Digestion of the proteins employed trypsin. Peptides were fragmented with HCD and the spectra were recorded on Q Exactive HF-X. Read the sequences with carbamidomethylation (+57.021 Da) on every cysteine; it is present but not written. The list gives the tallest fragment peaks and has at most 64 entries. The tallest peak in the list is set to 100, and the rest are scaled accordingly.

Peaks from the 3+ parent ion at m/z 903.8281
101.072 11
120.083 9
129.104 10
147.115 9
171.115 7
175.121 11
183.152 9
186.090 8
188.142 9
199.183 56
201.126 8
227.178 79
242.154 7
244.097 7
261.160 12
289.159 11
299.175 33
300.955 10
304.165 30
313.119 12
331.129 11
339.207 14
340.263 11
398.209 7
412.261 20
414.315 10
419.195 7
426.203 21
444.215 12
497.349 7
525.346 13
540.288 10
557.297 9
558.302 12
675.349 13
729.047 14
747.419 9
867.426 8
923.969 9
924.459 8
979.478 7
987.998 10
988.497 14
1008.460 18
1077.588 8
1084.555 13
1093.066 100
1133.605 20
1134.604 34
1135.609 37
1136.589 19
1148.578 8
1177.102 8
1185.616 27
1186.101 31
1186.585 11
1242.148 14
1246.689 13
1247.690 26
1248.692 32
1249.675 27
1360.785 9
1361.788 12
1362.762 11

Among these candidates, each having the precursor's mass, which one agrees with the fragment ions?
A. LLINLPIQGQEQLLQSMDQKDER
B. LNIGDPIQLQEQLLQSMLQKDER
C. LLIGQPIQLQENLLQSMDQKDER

C
The b and y ion matches total 8 for A, 4 for B and 13 for C.

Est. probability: 0.99
Peak identities: 101.072 is immonium Q, 175.121 is y1, 199.183 is a2, 227.178 is b2, 299.175 is int IGQ, 304.165 is y2, 339.207 is int QPI, 340.263 is b3, 412.261 is int LIGQ, 419.195 is y3, 497.349 is a5, 525.346 is b5, 675.349 is y5, 867.426 is y14++, 923.969 is y15++, 979.478 is y16-NH3++, 987.998 is y16++, 988.497 is y16++ isotope, 1008.460 is y8, 1084.555 is y18-NH3++, 1093.066 is y18++, 1148.578 is y19-NH3++, 1177.102 is y20-NH3++, 1185.616 is y20++, 1242.148 is y21++